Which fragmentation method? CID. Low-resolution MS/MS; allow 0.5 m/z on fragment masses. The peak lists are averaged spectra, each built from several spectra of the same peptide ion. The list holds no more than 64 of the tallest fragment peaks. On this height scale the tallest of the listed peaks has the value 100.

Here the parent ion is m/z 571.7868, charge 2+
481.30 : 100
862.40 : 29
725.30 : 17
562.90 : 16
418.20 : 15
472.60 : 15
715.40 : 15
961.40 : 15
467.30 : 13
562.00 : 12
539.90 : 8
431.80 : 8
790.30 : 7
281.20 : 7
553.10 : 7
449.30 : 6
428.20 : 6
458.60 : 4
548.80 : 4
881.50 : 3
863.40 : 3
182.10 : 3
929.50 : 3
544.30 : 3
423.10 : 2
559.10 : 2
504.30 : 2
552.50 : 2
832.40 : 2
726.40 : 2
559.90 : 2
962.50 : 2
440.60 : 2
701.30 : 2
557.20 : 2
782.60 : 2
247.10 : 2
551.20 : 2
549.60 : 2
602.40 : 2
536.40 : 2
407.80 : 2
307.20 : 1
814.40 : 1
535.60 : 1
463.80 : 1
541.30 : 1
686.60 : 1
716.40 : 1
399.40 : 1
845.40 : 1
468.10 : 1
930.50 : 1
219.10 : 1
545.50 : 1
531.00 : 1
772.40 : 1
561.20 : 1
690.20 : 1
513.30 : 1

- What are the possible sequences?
  1. FNRPSIM[Oxidation]VY	confident

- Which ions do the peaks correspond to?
  182.10 (y1), 281.20 (y2), 418.20 (b3), 428.20 (y3), 431.80 (b7 2+), 481.30 (b8 2+), 562.90 (p-H2O 2+), 715.40 (b6), 716.40 (b6 isotope), 725.30 (y6), 726.40 (y6 isotope), 862.40 (b7), 881.50 (y7), 961.40 (b8), 962.50 (b8 isotope)

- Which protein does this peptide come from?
  Dihydroxy-acid dehydratase, mitochondrial (SPAC17G8.06c, Q10318), residues 171 to 179.

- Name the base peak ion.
  The ion observed at m/z 481.30 is b8 2+. It represents the first 8 residues (FNRPSIMV), charge 2+.

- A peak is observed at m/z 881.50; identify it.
  Ion: y7. m/z: 881.50. Corresponds to the last 7 residues (RPSIMVY), charge 1+.